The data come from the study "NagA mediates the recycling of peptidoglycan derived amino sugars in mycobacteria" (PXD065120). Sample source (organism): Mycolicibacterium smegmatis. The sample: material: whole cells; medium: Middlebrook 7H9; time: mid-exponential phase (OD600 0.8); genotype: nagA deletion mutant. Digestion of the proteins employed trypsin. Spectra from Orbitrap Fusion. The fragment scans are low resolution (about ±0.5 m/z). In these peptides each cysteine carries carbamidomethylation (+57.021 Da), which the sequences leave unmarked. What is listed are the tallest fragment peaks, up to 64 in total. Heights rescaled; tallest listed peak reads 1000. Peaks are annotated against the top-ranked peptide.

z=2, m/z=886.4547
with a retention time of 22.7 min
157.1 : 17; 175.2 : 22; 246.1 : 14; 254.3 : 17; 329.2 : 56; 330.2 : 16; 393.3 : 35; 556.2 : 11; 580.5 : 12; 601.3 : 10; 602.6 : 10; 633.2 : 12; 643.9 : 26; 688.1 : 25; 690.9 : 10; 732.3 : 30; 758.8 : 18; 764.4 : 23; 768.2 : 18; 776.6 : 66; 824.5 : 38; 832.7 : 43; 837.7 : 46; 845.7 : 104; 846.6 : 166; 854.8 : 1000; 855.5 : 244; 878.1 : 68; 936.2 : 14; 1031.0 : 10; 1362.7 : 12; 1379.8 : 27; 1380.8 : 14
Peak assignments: 175.2 y1+ +R, 393.3 y3+ +M(ox)A, 254.3 b2+ +RP, 1379.8 b13+, 854.8 b8-H2O+, 855.5 b8-NH3+, 1380.8 b13+ M+1
Likeliest peptide: RPPLHGLTPSAHDM(ox)AR
Reliability: fairly confident, 90%
Competing matches: none
Chemical formula: C75H122N26O22S | Intensity explained: 61% | Bonds covered: 3 of 15 | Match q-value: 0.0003 | From protein: Acyl-CoA dehydrogenase FadE36 (fadE36, I7FMQ8) | Residues: 54-69 | Species: Mycolicibacterium smegmatis | Measured neutral mass: 1770.895 Da | Stretches of unproven order: R1-P2, P3-D13, M14-A15